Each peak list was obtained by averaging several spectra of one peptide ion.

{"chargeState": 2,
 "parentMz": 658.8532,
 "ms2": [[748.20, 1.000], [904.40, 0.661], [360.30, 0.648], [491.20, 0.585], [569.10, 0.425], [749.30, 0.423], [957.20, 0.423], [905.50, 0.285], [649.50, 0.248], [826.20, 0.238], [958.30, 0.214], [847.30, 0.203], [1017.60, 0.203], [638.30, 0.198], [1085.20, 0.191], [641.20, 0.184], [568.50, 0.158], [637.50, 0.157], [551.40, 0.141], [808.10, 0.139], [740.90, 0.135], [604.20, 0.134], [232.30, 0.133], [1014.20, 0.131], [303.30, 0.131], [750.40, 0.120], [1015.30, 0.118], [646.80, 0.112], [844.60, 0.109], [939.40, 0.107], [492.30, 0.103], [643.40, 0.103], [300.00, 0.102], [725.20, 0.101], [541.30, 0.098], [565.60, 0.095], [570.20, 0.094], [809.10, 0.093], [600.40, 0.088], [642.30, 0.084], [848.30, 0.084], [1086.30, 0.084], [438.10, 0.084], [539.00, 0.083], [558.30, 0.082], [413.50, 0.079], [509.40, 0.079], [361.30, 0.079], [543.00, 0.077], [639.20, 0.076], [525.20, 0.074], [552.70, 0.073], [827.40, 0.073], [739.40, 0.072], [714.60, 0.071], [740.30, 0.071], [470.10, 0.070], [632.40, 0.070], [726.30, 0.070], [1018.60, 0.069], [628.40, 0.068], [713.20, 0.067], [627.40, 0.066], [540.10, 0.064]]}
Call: GEILGVSGLMGAGR
Match probability: 0.99
PTMs: none
Intensity explained: 64%
Fragment ions:
m/z 748.20: y8
m/z 904.40: y10
m/z 360.30: y4
m/z 491.20: y5
m/z 569.10: b6
m/z 749.30: y8 13C
m/z 957.20: b10
m/z 905.50: y10 13C
m/z 826.20: b9
m/z 958.30: b10 13C
m/z 847.30: y9
m/z 1017.60: y11
m/z 638.30: b7-H2O
m/z 604.20: y6
m/z 303.30: y3
m/z 939.40: b10-H2O
m/z 492.30: y5 13C
m/z 300.00: b3
m/z 541.30: a6
m/z 565.60: y12(2+)
m/z 570.20: b6 13C
m/z 848.30: y9 13C
m/z 509.40: y11(2+)
m/z 361.30: y4 13C
m/z 639.20: b7-H2O 13C
m/z 470.10: b5
m/z 1018.60: y11 13C
m/z 713.20: b8

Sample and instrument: The sample analysed here came from Escherichia coli. Tandem mass spectra were obtained by CID. MS2 resolution: low (0.5 m/z tolerance).